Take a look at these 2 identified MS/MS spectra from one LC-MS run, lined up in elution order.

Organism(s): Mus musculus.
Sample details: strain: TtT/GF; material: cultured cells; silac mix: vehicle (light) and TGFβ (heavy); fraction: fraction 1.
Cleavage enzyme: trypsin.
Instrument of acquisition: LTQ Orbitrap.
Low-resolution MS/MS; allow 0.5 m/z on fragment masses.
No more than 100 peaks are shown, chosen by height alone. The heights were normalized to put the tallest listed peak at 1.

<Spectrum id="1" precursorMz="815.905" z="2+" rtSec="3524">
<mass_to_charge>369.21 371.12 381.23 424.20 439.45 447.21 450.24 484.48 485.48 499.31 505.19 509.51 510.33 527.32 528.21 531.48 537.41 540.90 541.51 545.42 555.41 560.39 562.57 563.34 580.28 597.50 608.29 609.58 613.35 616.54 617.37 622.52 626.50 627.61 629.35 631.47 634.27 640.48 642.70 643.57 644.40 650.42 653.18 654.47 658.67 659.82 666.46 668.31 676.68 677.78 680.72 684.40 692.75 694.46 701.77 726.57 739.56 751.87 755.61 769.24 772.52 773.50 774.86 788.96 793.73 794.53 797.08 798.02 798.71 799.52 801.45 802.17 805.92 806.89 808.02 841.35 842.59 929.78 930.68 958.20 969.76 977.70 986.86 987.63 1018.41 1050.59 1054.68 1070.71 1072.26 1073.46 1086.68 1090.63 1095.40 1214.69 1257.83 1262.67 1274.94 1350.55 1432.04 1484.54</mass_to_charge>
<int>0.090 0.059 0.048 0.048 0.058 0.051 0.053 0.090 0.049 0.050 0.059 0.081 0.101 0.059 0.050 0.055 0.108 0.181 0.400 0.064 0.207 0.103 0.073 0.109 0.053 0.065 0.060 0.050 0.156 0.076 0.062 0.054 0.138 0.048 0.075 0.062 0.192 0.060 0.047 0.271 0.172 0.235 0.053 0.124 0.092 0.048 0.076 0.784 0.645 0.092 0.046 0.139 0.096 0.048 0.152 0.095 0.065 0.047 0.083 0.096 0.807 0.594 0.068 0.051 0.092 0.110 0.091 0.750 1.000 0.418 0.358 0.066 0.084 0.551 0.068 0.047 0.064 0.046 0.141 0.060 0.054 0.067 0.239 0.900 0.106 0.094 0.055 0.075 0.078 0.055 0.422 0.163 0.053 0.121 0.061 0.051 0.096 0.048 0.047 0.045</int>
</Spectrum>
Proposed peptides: {"LDSTQVGEFLGDSTR(+6.02)": 0.99}
Ion assignments:
y3	369.21
y4	484.48
y5	541.51
y6	654.47
y7	801.45
y8	930.68
y9	987.63
y10	1086.68
y11	1214.69
y12^2+	658.67
b5	545.42
b9	977.70
b10	1090.63
b12	1262.67
b5-H2O	527.32
b6-H2O	626.50
b7-NH3	684.40
a6	616.54
parent-H2O^2+	806.89

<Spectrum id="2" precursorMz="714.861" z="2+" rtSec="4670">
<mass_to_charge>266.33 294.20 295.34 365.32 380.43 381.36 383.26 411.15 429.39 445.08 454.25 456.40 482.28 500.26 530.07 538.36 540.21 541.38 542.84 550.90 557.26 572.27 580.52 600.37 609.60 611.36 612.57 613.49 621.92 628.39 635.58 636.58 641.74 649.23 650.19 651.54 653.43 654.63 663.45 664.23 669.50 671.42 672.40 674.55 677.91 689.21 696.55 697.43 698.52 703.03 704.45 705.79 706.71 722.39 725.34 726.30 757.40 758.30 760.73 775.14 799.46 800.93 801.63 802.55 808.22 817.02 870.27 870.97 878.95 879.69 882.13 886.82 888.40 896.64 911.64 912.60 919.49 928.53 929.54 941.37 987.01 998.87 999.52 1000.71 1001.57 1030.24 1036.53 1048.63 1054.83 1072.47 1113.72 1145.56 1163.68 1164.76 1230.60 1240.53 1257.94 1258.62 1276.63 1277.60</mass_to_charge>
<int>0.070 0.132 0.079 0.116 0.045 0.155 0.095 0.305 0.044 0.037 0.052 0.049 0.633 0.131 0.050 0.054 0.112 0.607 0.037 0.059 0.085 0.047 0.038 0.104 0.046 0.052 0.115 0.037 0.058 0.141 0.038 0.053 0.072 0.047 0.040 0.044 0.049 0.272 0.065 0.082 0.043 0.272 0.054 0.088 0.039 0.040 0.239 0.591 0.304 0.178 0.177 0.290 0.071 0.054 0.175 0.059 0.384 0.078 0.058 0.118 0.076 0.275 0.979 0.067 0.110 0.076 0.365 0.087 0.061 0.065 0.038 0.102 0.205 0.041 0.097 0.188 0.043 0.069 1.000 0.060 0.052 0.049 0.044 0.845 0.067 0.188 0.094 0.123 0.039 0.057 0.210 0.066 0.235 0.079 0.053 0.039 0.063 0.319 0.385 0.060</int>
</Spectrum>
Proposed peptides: {"EGEIAQFLC(+57.02)DIK(+6.02)": 0.99}
Ion assignments:
y2	266.33
y3	381.36
y4	541.38
y5	654.63
y6	801.63
y7	929.54
y8	1000.71
y9	1113.72
b4	429.39
b5	500.26
b6	628.39
b8	888.40
b9	1048.63
b10	1163.68
b11	1276.63
y7-H2O	911.64
y7-NH3	912.60
b4-H2O	411.15
b5-H2O	482.28
b6-NH3	611.36
b7-H2O	757.40
b10-H2O	1145.56
b11-H2O	1258.62
a6	600.37
parent-H2O^2+	705.79
y6 isotope	802.55
y8 isotope	1001.57
b10 isotope	1164.76
b11 isotope	1277.60